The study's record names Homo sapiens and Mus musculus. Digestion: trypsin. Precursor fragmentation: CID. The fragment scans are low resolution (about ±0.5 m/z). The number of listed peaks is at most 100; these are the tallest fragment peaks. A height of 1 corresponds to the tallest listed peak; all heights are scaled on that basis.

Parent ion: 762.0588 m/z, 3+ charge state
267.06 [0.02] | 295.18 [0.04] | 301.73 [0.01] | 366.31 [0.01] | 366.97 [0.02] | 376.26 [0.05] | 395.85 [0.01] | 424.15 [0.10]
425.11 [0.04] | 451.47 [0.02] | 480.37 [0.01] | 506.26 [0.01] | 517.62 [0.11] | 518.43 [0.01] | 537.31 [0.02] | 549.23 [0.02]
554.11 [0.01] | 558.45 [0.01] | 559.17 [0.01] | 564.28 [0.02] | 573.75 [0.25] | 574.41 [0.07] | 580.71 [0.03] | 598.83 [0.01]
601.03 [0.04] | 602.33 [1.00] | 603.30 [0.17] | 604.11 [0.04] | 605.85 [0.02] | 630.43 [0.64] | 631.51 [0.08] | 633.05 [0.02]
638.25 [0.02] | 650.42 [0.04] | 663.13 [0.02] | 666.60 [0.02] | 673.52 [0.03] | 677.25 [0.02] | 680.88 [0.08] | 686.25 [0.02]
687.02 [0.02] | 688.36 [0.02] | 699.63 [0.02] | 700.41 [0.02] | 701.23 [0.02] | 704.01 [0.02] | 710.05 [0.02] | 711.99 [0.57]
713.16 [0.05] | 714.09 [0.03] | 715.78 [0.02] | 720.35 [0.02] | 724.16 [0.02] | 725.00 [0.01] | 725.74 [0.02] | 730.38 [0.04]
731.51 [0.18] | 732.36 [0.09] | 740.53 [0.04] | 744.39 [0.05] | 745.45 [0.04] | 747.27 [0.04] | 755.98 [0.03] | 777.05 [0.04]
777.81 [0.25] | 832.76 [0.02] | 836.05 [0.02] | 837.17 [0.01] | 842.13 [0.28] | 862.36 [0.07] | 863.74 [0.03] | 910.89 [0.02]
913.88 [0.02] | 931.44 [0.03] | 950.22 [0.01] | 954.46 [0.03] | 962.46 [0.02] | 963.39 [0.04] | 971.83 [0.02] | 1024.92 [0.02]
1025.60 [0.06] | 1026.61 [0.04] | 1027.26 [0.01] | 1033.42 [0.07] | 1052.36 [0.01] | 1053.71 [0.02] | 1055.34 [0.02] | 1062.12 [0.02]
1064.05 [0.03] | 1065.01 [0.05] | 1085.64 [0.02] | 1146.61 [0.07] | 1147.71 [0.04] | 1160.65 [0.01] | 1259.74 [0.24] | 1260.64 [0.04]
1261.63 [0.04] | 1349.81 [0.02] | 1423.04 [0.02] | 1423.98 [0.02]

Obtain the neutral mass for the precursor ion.
Applying (m/z − 1.00728) × 3 yields 2283.155 Da.

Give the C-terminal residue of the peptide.
K (lysine).

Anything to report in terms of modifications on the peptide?
Yes, the following: a TMT 6/10/11-plex tag on the N-terminus, oxidation on M2 and a TMT 6/10/11-plex tag on K16.

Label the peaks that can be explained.
602.33 (y3) | 630.43 (b10++) | 711.99 (b11++) | 842.13 (b13++) | 573.75 (b9++) | 777.81 (b12++) | 1259.74 (b10) | 731.51 (y4) | 603.30 (y3 13C) | 517.62 (b8++) | 424.15 (b6++) | 732.36 (y4 13C) | 1146.61 (b9) | 862.36 (y5) | 1033.42 (b8) | 1025.60 (y6) | 376.26 (y1) | 1026.61 (y6 13C) | 1260.64 (b10 13C) | 1147.71 (b9 13C) | 962.46 (b7)

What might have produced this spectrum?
{"(tmt)-NM(ox)IDAGDALIYMEPEK(tmt)": "99%"}

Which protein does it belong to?
Leucine--tRNA ligase, cytoplasmic (Lars1, Q8BMJ2, Mus musculus), residues 499 to 514.

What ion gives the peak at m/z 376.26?
The peak at m/z 376.26 is the ion y1, which here means the last residue (K), charge 1+.

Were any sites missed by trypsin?
There are none.